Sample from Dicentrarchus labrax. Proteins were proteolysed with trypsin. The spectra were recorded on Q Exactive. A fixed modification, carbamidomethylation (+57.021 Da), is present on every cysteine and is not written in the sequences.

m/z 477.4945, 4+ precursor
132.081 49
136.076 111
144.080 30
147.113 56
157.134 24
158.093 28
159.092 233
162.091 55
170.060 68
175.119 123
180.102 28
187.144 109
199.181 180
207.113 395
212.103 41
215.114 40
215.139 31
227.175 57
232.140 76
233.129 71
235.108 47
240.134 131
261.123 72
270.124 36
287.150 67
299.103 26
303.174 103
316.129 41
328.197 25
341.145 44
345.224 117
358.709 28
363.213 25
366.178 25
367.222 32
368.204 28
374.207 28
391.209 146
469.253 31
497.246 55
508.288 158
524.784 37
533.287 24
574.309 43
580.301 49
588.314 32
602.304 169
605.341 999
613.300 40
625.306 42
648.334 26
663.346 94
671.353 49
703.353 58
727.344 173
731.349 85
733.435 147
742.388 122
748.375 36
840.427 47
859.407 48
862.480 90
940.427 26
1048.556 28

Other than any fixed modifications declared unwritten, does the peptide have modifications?
None to report.

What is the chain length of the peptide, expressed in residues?
Peptide length = 15 residues.

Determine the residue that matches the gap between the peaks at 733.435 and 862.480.
They sit 129.045 apart, and that matches glutamate (E) (residue mass 129.043).

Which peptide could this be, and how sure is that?
1. SFRPNEQWEKPYLGR 99%

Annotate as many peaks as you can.
m/z 175.12: y1
m/z 232.14: y2
m/z 345.22: y3
m/z 508.29: y4
m/z 605.34: y5
m/z 303.17: y5(2+)
m/z 733.44: y6
m/z 367.22: y6(2+)
m/z 862.48: y7
m/z 1048.56: y8
m/z 524.78: y8(2+)
m/z 235.11: b2
m/z 391.21: b3
m/z 602.30: b5
m/z 731.35: b6
m/z 366.18: b6(2+)
m/z 859.41: b7
m/z 158.09: y1-17
m/z 215.11: y2-17
m/z 328.20: y3-17
m/z 588.31: y5-17
m/z 358.71: y6-17(2+)
m/z 580.30: y9-17(2+)
m/z 207.11: a2
m/z 363.21: a3
m/z 574.31: a5
m/z 703.35: a6
m/z 212.10: internal PN
m/z 233.13: internal PY-28
m/z 261.12: internal PY
m/z 316.13: internal WE
m/z 341.15: internal PNE
m/z 368.20: internal RPN
m/z 374.21: internal PYL
m/z 497.25: internal RPNE
m/z 136.08: Y immonium
m/z 159.09: W immonium

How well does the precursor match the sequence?
We calculate m/z 477.4944, so the error is +0.2 ppm.

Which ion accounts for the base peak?
m/z 605.341 is y5: the last 5 residues (PYLGR), charge 1+.

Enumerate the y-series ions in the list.
y1, y2, y3, y4, y5, y6, y7 and y8.

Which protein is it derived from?
Fibronectin (fn1b, A0A8C4NUH6), residues 56 to 70.